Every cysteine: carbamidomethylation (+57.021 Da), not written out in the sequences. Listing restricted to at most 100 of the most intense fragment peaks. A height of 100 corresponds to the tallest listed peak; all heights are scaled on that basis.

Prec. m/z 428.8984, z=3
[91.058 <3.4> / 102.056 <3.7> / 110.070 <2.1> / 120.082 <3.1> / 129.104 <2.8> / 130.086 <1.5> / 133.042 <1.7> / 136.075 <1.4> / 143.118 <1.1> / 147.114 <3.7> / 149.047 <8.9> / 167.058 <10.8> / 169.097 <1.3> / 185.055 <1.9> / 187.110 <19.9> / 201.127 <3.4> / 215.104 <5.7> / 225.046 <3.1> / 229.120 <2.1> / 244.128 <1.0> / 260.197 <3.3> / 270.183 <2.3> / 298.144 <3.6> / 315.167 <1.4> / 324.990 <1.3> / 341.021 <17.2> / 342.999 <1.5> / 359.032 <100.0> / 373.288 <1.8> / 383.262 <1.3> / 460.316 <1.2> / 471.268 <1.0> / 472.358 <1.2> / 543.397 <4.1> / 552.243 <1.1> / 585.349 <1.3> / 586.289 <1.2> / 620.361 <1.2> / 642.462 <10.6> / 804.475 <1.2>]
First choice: DDIHAICSLLK (prob. 90%)
Elemental formula: C55H93N15O18S | Precursor mass error: +14.8 ppm | Matched intensity: 8% | Cleavages seen: 7 of 10 | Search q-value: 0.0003 | Protein's organism: Homo sapiens | Precursor neutral mass: 1283.673 Da | Termini: one end was not made by the enzyme | Residues whose order the peaks leave open: D1-I3, I6-C7
Assigned peaks:
147.114	y1
260.197	y2
129.104	y1-H2O
110.070	imm(H)
373.288	y3
130.086	y1-NH3
460.316	y4
804.475	y7
552.243	b5
471.268	y8(2+)

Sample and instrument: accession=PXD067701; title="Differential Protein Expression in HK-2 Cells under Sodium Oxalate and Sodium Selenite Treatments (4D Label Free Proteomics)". The sample material stems from Homo sapiens. Experimental condition: strain: HK-2; material: cells. Protease for the digest: trypsin. The mass spectrometer used was Q Exactive, with HCD as the fragmentation method.